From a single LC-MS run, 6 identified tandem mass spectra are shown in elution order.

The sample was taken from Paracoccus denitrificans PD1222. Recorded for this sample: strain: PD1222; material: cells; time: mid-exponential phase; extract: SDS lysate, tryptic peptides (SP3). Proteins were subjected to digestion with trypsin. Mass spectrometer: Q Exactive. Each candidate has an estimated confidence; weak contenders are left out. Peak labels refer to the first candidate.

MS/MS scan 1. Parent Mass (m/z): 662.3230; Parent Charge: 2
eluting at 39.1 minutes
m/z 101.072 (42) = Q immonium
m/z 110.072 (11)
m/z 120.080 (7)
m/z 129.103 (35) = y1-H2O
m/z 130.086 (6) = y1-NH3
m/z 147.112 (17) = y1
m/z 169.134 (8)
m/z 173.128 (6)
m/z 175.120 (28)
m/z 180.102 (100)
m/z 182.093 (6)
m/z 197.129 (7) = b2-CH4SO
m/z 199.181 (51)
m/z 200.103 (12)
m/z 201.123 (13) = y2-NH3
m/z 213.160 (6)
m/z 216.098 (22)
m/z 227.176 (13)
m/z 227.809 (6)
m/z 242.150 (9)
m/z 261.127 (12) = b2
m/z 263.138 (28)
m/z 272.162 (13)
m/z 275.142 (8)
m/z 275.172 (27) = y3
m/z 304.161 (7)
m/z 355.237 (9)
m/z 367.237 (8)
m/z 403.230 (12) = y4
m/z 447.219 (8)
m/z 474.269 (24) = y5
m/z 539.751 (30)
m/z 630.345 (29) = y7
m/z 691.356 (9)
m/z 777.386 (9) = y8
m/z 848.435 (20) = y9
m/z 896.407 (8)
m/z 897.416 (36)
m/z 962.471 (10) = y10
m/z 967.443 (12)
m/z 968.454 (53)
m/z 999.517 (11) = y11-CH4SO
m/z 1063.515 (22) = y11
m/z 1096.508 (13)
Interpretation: LM(ox)TNAM(ox)GVAQGAK
Confidence in the match: very high
Intensity explained: 36%
Backbone bonds with an ion: 9 of 12
Species: Paracoccus denitrificans

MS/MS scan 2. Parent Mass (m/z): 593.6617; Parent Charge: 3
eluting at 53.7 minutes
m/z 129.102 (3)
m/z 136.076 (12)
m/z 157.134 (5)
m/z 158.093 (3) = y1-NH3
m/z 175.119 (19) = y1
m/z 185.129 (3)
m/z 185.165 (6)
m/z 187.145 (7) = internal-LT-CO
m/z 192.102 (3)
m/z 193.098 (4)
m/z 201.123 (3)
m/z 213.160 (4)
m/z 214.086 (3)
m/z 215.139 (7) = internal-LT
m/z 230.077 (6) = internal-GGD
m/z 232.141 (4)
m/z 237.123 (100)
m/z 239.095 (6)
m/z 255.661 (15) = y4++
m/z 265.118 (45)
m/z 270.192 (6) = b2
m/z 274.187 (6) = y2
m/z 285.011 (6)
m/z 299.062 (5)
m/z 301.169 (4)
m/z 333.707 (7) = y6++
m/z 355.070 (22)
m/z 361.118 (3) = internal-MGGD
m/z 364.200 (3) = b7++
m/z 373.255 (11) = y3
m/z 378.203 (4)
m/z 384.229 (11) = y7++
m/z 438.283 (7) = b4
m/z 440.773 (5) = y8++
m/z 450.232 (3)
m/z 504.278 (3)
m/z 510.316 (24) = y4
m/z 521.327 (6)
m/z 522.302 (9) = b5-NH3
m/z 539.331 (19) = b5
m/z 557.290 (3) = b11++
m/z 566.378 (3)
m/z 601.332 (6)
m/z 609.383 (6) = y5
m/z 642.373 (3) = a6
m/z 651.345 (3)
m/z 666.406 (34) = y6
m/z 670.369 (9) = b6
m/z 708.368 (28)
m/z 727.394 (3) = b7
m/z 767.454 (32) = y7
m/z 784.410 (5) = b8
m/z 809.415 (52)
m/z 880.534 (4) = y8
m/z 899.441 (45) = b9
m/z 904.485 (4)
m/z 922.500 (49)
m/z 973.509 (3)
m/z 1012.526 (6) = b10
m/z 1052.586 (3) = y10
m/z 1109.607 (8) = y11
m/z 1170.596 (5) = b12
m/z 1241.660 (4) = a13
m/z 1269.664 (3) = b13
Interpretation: RLPATMGGDLTGVHVVR
Confidence in the match: very high
Intensity explained: 46%
Backbone bonds with an ion: 14 of 16
Species: Paracoccus denitrificans
Likely also present: TYLTGEYALR (2+), giving b2 265.118, b3 378.203, y5 651.345, y6 708.368, y7 809.415, y8 922.500

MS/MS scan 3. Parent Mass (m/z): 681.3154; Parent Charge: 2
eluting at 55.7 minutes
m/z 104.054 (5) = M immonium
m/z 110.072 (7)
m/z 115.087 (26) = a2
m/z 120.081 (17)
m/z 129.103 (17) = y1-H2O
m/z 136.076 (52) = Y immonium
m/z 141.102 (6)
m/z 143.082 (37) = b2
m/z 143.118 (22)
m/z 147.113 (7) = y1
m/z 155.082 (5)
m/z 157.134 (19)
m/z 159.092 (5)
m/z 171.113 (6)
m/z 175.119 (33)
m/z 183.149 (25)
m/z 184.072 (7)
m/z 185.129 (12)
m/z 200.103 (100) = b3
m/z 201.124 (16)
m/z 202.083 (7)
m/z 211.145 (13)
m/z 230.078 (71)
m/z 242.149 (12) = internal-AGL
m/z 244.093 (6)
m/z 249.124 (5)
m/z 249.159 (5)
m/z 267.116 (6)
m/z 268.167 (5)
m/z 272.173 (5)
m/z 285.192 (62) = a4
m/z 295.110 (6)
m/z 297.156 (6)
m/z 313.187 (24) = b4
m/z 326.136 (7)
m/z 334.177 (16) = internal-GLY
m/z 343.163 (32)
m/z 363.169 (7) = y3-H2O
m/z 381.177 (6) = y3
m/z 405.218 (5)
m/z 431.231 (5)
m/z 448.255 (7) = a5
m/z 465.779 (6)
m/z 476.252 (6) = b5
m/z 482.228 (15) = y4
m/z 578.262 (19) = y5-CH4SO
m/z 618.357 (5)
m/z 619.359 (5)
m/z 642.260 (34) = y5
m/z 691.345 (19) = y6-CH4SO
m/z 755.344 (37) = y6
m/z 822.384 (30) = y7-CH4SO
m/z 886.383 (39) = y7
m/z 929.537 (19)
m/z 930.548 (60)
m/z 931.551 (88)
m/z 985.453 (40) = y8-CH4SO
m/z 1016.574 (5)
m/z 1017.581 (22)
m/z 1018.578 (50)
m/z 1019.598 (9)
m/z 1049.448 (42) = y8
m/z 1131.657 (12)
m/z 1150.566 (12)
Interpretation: AAGLYMIC(cam)TM(ox)SK
Confidence in the match: very high
Intensity explained: 50%
Backbone bonds with an ion: 9 of 11
Species: Paracoccus denitrificans
Likely also present: NDLSPTLTTLQR (2+), giving y1 175.119, b2 230.078, b3 343.163, y5 618.357, y8 929.537, y9 1016.574

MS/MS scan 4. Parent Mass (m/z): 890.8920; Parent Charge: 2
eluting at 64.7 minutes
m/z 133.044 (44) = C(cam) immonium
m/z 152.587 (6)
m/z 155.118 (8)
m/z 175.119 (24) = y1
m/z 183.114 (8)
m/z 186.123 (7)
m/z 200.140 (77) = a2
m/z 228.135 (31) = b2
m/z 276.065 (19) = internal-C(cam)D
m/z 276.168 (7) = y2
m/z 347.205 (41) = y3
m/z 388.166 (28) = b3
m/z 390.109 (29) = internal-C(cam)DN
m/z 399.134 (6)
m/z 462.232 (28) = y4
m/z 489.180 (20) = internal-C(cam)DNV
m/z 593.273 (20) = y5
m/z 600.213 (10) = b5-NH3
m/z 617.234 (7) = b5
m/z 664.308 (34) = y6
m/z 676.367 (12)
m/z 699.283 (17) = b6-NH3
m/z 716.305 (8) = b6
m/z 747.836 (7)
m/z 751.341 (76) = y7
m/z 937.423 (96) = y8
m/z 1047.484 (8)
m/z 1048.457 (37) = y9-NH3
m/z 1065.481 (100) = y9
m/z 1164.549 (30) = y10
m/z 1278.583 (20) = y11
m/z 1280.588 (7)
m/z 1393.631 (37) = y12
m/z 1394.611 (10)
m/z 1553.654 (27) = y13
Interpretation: NLC(cam)DNVQWSAMDATR
Confidence in the match: very high
Intensity explained: 92%
Backbone bonds with an ion: 13 of 14
Species: Paracoccus denitrificans

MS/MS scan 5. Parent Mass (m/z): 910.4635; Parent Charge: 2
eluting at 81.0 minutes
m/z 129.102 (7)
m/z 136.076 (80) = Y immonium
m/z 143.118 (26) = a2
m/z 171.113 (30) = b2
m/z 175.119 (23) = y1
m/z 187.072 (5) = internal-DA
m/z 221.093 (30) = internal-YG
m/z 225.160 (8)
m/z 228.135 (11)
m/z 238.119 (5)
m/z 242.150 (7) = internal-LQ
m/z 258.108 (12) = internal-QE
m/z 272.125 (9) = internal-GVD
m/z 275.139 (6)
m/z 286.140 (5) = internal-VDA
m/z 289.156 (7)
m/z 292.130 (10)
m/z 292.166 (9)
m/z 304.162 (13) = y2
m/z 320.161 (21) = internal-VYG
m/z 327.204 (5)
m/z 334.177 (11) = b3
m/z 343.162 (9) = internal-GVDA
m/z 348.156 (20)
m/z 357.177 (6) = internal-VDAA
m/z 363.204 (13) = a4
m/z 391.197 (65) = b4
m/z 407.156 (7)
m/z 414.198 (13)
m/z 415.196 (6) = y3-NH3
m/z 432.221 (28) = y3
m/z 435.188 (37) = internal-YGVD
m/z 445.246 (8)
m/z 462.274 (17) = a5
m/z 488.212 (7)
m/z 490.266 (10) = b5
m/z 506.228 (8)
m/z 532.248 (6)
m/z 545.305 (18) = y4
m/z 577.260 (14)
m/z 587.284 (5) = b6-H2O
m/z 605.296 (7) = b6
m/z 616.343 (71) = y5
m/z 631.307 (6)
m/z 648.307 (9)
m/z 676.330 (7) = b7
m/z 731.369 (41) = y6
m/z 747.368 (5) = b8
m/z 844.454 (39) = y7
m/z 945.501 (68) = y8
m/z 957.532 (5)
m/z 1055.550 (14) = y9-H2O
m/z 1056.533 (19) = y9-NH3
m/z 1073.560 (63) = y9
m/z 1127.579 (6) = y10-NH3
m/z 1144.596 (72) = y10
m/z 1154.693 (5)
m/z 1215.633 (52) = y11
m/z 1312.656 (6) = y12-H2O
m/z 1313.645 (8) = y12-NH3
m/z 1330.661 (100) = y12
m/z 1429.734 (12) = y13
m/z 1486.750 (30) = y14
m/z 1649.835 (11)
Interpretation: AVYGVDAAQTLDALQER
Confidence in the match: very high
Intensity explained: 85%
Backbone bonds with an ion: 15 of 16
Species: Paracoccus denitrificans

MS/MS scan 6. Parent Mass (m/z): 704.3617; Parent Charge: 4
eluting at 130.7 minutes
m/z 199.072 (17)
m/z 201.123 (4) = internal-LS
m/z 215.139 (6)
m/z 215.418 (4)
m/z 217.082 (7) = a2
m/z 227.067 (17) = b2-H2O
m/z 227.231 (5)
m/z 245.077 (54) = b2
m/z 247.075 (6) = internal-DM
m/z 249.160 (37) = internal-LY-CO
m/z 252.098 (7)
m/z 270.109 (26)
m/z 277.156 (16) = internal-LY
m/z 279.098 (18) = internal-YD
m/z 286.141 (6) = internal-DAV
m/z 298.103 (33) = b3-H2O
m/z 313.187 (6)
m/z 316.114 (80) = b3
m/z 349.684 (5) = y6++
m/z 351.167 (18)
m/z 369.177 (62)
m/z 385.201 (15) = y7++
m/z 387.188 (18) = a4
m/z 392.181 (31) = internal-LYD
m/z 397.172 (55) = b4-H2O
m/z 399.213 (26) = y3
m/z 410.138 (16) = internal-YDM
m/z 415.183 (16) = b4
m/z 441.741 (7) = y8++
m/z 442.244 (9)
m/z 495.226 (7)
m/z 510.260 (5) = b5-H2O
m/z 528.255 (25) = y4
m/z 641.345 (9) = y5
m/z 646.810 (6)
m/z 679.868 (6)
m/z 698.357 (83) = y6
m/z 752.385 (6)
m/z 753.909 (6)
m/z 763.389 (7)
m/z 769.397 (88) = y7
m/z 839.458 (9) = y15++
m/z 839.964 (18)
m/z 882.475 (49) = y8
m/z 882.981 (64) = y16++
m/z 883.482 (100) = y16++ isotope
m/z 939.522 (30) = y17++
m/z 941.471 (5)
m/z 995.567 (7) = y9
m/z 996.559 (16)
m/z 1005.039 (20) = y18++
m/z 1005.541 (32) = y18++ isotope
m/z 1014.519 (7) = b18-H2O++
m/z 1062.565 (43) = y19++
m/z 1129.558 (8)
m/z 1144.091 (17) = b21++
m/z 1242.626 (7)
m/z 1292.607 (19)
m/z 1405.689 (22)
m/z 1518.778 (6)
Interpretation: EDAVLYDMLSWRPSGVILAGLEHSR
Confidence in the match: very high
Intensity explained: 78%
Backbone bonds with an ion: 15 of 24
Species: Paracoccus denitrificans